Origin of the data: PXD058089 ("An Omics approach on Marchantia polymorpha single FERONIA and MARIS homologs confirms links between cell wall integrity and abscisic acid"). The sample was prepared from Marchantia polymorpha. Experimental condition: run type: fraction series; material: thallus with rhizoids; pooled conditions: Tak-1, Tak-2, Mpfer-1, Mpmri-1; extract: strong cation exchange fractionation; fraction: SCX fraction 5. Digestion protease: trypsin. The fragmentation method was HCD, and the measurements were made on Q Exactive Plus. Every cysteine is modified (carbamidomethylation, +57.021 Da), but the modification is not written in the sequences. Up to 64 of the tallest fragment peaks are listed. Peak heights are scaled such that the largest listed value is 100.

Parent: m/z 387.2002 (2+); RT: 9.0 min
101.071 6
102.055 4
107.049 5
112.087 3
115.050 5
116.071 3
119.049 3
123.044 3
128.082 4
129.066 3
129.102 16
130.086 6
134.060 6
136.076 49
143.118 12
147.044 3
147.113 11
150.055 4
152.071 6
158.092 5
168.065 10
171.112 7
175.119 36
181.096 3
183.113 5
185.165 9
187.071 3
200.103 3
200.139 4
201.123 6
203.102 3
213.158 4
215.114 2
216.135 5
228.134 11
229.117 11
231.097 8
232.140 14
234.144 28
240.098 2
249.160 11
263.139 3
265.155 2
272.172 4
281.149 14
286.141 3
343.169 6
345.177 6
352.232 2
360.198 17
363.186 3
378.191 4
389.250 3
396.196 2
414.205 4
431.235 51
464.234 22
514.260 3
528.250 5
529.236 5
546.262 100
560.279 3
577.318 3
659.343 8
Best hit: GGLDAQGR
Posterior probability: 0.99
Molecular formula: C30H52N12O12
Precursor mass error: +4.0 ppm
Intensity explained: 53%
Bond coverage: 6 of 7
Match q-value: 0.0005
Protein's organism: Marchantia polymorpha
Observed mass: 772.386 Da
Marked peaks:
| m/z | ion |
|---|---|
| 546.262 | y5 |
| 431.235 | y4 |
| 175.119 | y1 |
| 360.198 | y3 |
| 232.140 | y2 |
| 143.118 | internal GL-CO |
| 229.117 | internal LD |
| 228.134 | b3 |
| 659.343 | y6 |
| 171.112 | internal GL |
| 201.123 | internal LD-CO |
| 101.071 | imm Q |
| 343.169 | y3-NH3 |
| 115.050 | b2 |
| 529.236 | y5-NH3 |
| 528.250 | y5-H2O |
| 158.092 | y1-NH3 |
| 200.139 | a3 |
| 378.191 | p-H2O²⁺ |
| 286.141 | internal GLD |
| 187.071 | internal DA |
| 112.087 | imm R-NH3 |
| 200.103 | internal AQ |
| 215.114 | y2-NH3 |